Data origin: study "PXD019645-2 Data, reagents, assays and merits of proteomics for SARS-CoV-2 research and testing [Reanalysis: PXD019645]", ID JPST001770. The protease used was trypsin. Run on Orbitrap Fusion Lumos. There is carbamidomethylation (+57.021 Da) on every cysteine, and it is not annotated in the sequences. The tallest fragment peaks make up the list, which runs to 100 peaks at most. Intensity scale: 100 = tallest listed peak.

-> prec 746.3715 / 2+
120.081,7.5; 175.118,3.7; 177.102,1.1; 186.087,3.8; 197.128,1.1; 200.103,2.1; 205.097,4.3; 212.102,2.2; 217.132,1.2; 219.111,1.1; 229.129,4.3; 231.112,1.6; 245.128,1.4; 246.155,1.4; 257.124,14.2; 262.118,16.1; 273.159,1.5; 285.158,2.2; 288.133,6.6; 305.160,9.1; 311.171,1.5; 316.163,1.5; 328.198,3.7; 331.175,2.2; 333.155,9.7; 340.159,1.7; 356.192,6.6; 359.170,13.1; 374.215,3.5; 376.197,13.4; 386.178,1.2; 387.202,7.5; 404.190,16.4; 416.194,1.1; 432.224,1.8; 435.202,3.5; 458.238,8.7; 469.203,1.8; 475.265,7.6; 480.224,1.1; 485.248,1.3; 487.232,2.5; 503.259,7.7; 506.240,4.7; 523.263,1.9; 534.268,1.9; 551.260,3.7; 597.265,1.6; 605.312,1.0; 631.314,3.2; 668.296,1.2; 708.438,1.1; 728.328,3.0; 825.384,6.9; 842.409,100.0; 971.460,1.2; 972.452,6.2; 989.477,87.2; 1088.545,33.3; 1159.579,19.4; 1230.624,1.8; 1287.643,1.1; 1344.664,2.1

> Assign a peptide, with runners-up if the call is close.
FGGAAVFPNQEQAR (confident, 99%)

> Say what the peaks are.
120.081 → F immonium
175.118 → y1+
177.102 → a2+
186.087 → internal-GGA
200.103 → internal-QA
205.097 → b2+
212.102 → internal-PN
217.132 → internal-FP-CO
229.129 → y2-NH3+
245.128 → internal-FP
246.155 → y2+
257.124 → internal-GGAA
262.118 → b3+
305.160 → a4+
333.155 → b4+
340.159 → internal-PNQ
359.170 → internal-FPN
374.215 → y3+
376.197 → a5+
386.178 → b5-H2O+
404.190 → b5+
458.238 → internal-VFPN
469.203 → internal-PNQE
475.265 → a6+
485.248 → b6-H2O+
487.232 → internal-FPNQ
503.259 → b6+
597.265 → internal-PNQEQ
631.314 → y5+
668.296 → internal-PNQEQA
728.328 → y6-NH3+
825.384 → y7-NH3+
842.409 → y7+
972.452 → b10-NH3+
989.477 → b10+
1088.545 → y9+
1159.579 → y10+
1230.624 → y11+
1287.643 → y12+
1344.664 → y13+

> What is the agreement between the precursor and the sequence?
Calculation gives m/z 746.3706, hence an error of +1.2 ppm.

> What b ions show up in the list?
b2, b3, b4, b5, b6 and b10.

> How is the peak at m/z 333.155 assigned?
What appears at m/z 333.155 is b4+, namely the first 4 residues (FGGA), charge 1+.